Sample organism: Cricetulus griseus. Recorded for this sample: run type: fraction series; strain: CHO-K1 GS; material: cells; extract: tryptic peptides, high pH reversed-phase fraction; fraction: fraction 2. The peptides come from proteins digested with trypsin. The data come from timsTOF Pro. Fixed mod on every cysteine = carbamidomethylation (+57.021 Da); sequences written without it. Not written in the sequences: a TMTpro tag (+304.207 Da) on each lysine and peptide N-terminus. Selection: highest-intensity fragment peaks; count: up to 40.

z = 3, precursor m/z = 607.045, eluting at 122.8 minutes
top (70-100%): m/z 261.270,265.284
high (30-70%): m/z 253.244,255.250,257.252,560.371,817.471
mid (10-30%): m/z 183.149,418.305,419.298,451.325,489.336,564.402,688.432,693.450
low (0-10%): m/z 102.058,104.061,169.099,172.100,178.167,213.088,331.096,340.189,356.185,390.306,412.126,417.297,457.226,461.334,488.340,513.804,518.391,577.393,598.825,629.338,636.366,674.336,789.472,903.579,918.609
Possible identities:
- IAAQEVPIEIK (confidence 99%)
Modifications: only the fixed ones; Explained intensity: 30%; Backbone bonds with an ion: 9 of 10; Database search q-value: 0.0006; Measured neutral mass: 1818.113 Da; Residues the ladder does not order: P7-I8
Identified fragments: 340.189 internal PIE, 390.306 a(1), 418.305 b(1), 451.325 y(1), 461.334 a(2), 489.336 b(2), 560.371 b(3), 564.402 y(2), 688.432 b(4), 693.450 y(3), 817.471 b(5), 903.579 y(5)